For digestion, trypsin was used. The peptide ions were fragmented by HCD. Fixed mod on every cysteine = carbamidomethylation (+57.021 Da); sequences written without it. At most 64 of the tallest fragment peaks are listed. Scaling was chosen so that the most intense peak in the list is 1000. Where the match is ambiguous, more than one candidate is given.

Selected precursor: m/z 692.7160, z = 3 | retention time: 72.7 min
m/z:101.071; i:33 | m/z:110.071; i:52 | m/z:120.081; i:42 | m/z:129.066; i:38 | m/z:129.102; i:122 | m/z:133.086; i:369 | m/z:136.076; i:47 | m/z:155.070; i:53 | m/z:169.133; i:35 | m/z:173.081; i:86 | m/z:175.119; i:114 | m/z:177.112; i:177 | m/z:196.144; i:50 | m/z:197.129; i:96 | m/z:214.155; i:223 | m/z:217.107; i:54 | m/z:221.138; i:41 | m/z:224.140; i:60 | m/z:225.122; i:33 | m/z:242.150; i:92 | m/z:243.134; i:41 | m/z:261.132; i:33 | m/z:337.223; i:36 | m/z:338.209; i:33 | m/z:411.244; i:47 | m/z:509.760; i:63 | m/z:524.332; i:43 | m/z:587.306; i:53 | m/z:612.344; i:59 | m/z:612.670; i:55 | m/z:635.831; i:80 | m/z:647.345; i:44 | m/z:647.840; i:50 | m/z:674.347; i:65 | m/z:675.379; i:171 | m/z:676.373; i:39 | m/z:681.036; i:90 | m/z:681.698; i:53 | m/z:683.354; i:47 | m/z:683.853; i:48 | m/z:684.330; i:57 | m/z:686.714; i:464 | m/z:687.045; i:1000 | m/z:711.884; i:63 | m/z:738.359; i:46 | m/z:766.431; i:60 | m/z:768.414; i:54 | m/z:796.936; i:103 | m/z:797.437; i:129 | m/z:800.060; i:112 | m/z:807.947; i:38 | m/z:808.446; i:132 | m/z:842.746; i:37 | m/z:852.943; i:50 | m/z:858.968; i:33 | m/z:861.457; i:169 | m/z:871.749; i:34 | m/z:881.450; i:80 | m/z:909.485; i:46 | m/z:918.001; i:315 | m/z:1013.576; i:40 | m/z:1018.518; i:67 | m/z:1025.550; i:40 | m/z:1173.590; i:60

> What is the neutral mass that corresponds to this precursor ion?
Taking the proton mass 1.00728 off the m/z and then multiplying by 3 gives 2075.126 Da.

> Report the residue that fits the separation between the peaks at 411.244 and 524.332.
Taking the difference yields 113.088, in agreement with leucine or isoleucine (L/I), residue mass 113.084.

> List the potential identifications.
QILEGLKYLHDNQIVHR
P(correct): 99%

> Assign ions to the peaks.
175.119 is y1; 411.244 is y3; 524.332 is y4; 766.431 is y6; 1018.518 is y8; 509.760 is y8^2+; 647.840 is y10^2+; 711.884 is y11^2+; 796.936 is y13^2+; 861.457 is y14^2+; 918.001 is y15^2+; 242.150 is b2; 852.943 is y14-NH3^2+; 909.485 is y15-NH3^2+; 224.140 is b2-H2O; 225.122 is b2-NH3; 337.223 is b3-H2O; 338.209 is b3-NH3; 647.345 is b11-NH3^2+; 101.071 is a1; 214.155 is a2; 686.714 is parent-H2O^3+; 687.045 is parent-NH3^3+; 243.134 is internal-LE; 110.071 is imm H; 136.076 is imm Y; 797.437 is y13^2+ M+1

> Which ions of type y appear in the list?
y1, y3, y4, y6, y8, y10, y11, y13, y14 and y15.

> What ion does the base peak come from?
At m/z 687.045 the ion is parent-NH3^3+, which denotes the whole peptide after loss of ammonia.